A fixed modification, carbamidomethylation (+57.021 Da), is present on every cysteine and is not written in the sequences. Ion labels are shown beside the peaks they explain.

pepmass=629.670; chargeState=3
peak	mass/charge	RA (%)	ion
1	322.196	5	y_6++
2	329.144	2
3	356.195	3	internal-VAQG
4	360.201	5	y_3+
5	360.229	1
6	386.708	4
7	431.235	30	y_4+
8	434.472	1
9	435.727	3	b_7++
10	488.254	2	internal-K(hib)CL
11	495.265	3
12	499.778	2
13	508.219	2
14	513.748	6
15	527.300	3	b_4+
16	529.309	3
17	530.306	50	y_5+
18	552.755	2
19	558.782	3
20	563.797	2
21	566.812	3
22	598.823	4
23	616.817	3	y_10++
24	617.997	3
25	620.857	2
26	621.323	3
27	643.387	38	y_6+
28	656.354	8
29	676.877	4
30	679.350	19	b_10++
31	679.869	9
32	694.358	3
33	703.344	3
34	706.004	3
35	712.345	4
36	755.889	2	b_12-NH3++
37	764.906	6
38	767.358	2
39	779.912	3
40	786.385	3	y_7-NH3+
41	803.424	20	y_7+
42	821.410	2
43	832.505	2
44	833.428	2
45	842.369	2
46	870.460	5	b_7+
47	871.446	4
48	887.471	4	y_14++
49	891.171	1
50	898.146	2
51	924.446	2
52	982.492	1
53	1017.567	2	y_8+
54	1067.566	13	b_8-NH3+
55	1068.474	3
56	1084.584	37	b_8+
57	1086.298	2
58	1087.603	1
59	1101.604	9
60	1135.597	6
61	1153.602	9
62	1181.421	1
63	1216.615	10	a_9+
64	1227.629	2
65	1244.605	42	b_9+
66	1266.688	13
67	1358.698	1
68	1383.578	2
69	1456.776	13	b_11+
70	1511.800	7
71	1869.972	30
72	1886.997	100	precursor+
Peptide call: LYHLQTNK(hib)CLVAQGR (90%)
PTMs: hydroxyisobutyrylation on K8
Elemental formula: C82H135N25O24S
Calculated mass: 1885.9833 Da
Bonds covered: 9 of 14
Observed mass: 1885.988 Da

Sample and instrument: Material from Mus musculus was analysed. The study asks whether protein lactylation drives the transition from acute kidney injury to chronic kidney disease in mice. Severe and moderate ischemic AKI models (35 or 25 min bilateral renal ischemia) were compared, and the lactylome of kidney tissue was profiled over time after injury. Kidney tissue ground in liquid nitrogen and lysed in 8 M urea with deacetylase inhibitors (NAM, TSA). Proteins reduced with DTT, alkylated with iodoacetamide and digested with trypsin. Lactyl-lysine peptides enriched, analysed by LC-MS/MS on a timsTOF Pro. The digest was prepared with trypsin. Note that the instrument was timsTOF Pro. Processing: isotope clusters collapsed and converted to charge 1; other peaks left as measured.